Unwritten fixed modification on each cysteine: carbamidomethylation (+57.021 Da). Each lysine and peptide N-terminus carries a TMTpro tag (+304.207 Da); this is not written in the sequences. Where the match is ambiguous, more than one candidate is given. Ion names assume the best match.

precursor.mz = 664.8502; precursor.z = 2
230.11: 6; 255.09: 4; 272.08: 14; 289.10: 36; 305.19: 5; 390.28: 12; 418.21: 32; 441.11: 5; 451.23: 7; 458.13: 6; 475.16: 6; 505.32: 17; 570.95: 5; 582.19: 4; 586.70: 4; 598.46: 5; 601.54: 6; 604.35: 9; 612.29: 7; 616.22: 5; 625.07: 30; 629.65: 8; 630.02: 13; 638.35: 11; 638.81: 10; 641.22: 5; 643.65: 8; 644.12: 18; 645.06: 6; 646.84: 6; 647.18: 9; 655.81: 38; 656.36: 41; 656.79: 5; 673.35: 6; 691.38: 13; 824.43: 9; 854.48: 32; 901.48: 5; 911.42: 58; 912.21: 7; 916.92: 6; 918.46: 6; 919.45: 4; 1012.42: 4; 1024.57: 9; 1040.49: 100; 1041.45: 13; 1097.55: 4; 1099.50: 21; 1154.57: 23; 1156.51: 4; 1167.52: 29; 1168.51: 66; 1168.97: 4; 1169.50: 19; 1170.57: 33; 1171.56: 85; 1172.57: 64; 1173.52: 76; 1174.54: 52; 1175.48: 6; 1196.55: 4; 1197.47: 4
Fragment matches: 289.10 (y2) | 418.21 (y3) | 475.16 (y4) | 638.35 (y5) | 824.43 (y6) | 911.42 (y7) | 505.32 (b2) | 691.38 (b3) | 854.48 (b4) | 1040.49 (b6) | 1154.57 (b7) | 272.08 (y2-NH3) | 458.13 (y4-NH3) | 673.35 (b3-H2O) | 390.28 (a1) | 655.81 (p-H2O++) | 1041.45 (b6 M+1)
Call: LSWYGENR (0.99)
Mods: only the fixed ones; Molecular formula: C54[13C]7H90N14[15N]2O17; Theoretical neutral mass: 1327.6845 Da; Precursor mass error: +1.0 ppm; Bond coverage: 7 of 7

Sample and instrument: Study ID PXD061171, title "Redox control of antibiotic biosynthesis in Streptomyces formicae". Sample from Streptomyces formicae. Experimental condition: material: whole-cell biomass; medium: SFM agar; time: 5 days growth. Digestion protease: trypsin. The instrument was Orbitrap Eclipse, and the fragmentation method was CID. The fragment scans are low resolution (about ±0.5 m/z).